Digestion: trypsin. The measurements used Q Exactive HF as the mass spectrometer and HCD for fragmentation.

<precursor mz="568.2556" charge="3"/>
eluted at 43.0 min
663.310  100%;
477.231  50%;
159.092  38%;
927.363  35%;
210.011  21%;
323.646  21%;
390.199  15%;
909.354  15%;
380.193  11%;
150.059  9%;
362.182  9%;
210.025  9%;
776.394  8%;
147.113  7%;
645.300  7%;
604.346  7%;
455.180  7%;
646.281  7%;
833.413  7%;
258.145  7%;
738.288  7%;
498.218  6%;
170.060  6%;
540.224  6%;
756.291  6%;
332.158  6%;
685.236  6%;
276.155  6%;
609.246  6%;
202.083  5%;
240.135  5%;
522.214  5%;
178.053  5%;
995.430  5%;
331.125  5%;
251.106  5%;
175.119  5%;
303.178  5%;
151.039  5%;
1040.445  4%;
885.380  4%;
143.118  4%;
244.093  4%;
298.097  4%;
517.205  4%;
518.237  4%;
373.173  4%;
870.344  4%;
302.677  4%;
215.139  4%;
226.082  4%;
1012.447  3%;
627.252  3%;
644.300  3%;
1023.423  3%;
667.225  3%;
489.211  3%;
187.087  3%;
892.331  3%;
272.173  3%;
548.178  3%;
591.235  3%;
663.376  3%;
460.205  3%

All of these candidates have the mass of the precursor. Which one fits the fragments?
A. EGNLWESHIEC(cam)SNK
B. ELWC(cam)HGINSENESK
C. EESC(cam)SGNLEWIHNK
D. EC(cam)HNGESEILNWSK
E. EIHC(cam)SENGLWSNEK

Select E (EIHC(cam)SENGLWSNEK).

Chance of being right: 0.99
Fragment ions: 147.11 -> y1; 276.16 -> y2; 390.20 -> y3; 477.23 -> y4; 663.31 -> y5; 332.16 -> y5 2+; 776.39 -> y6; 833.41 -> y7; 380.19 -> b3; 540.22 -> b4; 627.25 -> b5; 756.29 -> b6; 870.34 -> b7; 927.36 -> b8; 1040.45 -> b9; 258.15 -> y2-H2O; 373.17 -> y3-NH3; 187.09 -> y3-NH3 2+; 460.21 -> y4-NH3; 645.30 -> y5-H2O; 646.28 -> y5-NH3; 323.65 -> y5-NH3 2+; 362.18 -> b3-H2O; 522.21 -> b4-H2O; 609.25 -> b5-H2O; 738.29 -> b6-H2O; 909.35 -> b8-H2O; 455.18 -> b8-H2O 2+; 1023.42 -> b9-NH3; 215.14 -> a2; 1012.45 -> a9; 202.08 -> SN internal; 226.08 -> EN-H2O internal; 244.09 -> EN internal; 298.10 -> HC(cam) internal; 331.13 -> SEN internal; 517.21 -> WSNE internal; 159.09 -> W immonium